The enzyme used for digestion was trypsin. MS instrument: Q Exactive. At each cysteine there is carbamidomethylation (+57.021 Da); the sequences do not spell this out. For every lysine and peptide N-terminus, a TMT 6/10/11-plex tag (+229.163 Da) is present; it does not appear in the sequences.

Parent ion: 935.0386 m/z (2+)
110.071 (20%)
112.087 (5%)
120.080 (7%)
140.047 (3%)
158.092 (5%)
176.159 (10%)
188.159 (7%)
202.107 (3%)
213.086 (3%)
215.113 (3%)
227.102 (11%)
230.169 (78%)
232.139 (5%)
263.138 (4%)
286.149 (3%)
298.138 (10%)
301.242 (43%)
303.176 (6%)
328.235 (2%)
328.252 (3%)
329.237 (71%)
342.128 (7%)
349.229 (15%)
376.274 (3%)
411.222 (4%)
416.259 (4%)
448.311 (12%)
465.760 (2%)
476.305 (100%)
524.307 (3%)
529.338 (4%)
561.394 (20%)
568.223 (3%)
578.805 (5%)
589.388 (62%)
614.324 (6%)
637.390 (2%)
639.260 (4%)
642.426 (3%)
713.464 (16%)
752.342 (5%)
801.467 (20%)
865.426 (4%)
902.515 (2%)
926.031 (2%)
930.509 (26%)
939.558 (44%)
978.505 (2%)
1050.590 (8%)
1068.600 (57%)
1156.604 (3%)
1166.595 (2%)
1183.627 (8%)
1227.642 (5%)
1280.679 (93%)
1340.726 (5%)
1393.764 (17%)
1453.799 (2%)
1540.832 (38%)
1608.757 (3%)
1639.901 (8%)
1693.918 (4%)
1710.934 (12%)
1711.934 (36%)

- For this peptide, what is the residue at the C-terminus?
  Arginine, symbol R.

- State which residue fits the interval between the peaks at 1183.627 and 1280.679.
  The residue mass of proline (P) is 97.053, which matches the gap of 97.052.

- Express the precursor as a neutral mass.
  It comes to 1868.063 Da, via (m/z − 1.00728) × 2.

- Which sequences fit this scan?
    VFLPDEPEALLLAGR, 0.99

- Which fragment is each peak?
  112.09  imm. R-NH3
120.08  imm. F
158.09  y(1)-NH3
213.09  int. PD
215.11  y(2)-NH3
227.10  int. EP
230.17  whole tag
232.14  y(2)
286.15  y(3)-NH3
298.14  int. PEA
301.24  a(1)
303.18  y(3)
329.24  b(1)
342.13  int. PDE
411.22  int. PEAL
416.26  y(4)
448.31  a(2)
476.31  b(2)
524.31  int. PEALL
529.34  y(5)
561.39  a(3)
568.22  int. PDEPE
589.39  b(3)
637.39  int. PEALLL
639.26  int. PDEPEA
642.43  y(6)
713.46  y(7)
801.47  b(5)
902.52  a(6)
926.03  parent-H2O^2
930.51  b(6)
939.56  y(9)
1050.59  y(10)-H2O
1068.60  y(10)
1156.60  b(8)
1166.60  y(11)-NH3
1183.63  y(11)
1227.64  b(9)
1280.68  y(12)
1340.73  b(10)
1393.76  y(13)
1453.80  b(11)
1540.83  y(14)